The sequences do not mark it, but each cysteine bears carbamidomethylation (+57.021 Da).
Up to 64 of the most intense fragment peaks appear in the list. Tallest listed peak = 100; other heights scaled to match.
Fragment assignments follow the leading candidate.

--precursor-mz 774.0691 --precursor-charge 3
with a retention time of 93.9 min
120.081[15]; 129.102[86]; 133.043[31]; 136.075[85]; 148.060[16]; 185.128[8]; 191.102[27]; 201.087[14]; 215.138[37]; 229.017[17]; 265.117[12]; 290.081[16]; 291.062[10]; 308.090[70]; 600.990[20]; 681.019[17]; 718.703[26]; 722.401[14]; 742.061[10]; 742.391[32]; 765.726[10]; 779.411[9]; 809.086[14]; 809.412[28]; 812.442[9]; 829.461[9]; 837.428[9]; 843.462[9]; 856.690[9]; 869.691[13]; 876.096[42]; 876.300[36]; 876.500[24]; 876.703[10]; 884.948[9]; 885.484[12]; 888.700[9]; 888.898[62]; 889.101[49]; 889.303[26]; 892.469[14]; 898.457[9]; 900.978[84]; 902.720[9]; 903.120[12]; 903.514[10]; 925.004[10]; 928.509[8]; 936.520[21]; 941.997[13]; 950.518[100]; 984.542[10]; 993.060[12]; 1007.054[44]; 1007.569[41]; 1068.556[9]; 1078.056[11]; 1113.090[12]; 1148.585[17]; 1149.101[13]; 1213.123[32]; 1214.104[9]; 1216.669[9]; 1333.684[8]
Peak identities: y1+ +E 148.060, y2+ +C 308.090, b14++ 843.462, b15++ +D 900.978, b16++ +V 950.518, b17++ +I 1007.054, y2-H2O+ 290.081, b15-NH3++ 892.469, b16-NH3++ 941.997, b18-H2O++ 1078.056, imm(F) 120.081, imm(C(cam)) 133.043
Match: KDNINVKQTFERLVDVICE
Confidence: 90%
Calculated monoisotopic mass: 2319.1893 Da | Precursor error: -1.6 ppm | Share of listed intensity explained: 29% | Protein match: Ras-related protein Rab-3A (RAB3A, P20336) | Protein positions: 167-185 | Neutral mass: 2319.185 Da

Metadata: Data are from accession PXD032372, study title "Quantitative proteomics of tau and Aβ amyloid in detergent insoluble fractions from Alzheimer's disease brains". Sample source (organism): Homo sapiens. Protein cleavage by Lys-N. Run on Orbitrap Eclipse, fragmented with HCD.